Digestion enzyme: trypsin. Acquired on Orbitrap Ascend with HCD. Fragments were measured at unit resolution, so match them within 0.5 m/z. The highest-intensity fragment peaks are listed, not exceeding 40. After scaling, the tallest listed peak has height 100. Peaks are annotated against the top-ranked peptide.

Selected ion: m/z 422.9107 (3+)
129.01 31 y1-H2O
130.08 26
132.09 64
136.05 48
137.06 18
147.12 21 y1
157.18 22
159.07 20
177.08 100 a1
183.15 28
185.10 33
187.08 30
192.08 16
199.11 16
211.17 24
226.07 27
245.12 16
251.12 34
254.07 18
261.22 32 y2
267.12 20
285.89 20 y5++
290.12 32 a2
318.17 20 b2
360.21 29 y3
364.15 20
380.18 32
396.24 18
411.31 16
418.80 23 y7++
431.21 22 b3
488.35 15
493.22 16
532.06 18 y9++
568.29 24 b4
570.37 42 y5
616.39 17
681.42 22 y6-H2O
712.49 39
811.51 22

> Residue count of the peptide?
The peptide has 10 residues.

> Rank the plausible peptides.
[Carbamidomethyl]-FLLHEPIVNK [0.90]

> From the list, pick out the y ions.
y1, y2, y3, y5, y7 and y9.

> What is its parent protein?
Pescadillo homolog (PES1, O00541), residues 72 to 81.

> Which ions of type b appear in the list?
b2, b3 and b4.